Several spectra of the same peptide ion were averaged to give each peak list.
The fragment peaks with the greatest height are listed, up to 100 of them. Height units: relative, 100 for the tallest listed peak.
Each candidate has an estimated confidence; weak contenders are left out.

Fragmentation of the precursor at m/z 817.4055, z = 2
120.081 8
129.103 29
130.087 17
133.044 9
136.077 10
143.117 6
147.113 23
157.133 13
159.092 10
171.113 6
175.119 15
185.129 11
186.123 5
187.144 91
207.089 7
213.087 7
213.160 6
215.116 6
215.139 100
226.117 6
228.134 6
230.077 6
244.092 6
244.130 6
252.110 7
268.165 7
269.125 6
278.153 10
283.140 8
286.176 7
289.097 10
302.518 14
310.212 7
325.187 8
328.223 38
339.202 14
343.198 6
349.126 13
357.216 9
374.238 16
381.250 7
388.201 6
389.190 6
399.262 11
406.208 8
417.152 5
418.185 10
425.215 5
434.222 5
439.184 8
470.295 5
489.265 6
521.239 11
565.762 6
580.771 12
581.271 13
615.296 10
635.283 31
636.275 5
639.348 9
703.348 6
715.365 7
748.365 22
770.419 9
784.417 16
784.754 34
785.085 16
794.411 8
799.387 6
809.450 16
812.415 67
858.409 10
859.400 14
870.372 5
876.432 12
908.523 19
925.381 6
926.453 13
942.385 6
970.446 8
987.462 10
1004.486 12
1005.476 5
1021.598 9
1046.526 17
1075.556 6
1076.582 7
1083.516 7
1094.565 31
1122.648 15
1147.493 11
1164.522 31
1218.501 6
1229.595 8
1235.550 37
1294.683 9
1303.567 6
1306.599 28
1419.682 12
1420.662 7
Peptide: TLLAAC[Carbamidomethyl]QQLNDQMK
Match confidence: 0.99
Alternative assignments: none
Chemical formula: C67H116N20O23S2 | Share of listed intensity explained: 51% | Stretches of unproven order: T1-L2
Interpreted peaks: 129.103 y1-18, 130.087 y1-17, 133.044 immonium C(cam), 147.113 y1, 157.133 internal LA-28, 185.129 internal LA, 187.144 a2, 215.139 b2, 228.134 internal LN, 230.077 internal ND, 244.092 internal DQ, 278.153 y2, 289.097 internal C[Carbamidomethyl]Q, 310.212 b3-18, 328.223 b3, 381.250 b4-18, 388.201 y3-18, 389.190 y3-17, 399.262 b4, 406.208 y3, 417.152 internal C[Carbamidomethyl]QQ, 470.295 b5, 521.239 y4, 635.283 y5, 636.275 y5 M+1, 748.365 y6, 858.409 y7-18, 859.400 y7-17, 876.432 y7, 987.462 y8-17, 1004.486 y8, 1005.476 y8 M+1, 1147.493 y9-17, 1164.522 y9, 1235.550 y10, 1306.599 y11, 1419.682 y12, 1420.662 y12 M+1

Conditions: Sample: Escherichia coli. Fragmentation: HCD.